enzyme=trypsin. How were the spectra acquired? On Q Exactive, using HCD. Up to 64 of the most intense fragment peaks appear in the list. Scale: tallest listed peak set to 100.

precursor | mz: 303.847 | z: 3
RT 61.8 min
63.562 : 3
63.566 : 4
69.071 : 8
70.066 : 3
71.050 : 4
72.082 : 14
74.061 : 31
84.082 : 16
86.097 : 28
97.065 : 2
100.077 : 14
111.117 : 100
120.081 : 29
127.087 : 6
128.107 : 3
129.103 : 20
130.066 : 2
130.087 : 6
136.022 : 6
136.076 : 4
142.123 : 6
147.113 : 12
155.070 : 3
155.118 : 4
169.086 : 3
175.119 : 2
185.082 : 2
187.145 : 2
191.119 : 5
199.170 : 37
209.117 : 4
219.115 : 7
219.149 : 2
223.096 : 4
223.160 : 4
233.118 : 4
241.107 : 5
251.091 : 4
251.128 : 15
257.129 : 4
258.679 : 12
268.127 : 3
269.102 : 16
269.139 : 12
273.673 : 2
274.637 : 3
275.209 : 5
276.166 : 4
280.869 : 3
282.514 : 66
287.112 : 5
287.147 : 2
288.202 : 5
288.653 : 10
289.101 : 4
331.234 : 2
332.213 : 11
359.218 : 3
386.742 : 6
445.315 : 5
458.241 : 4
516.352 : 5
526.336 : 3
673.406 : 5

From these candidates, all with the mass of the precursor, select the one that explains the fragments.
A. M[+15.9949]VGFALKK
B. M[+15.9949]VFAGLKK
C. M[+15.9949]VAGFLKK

M[+15.9949]VFAGLKK, listed as B. Looking at matched b and y ions, we get 4 for A, 8 for B and 4 for C.

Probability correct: 95%
Fragment ions:
ion	m/z
immonium V	72.082
y1(2+)	74.061
immonium K-NH3	84.082
immonium L/I	86.097
immonium F	120.081
y1-H2O	129.103
y1-NH3	130.087
y1	147.113
a2	219.115
y4(2+)	223.160
y5(2+)	258.679
y2	275.209
precursor-CH4SO(3+)	282.514
y6(2+)	332.213
y4	445.315
b5-CH4SO	458.241
y5	516.352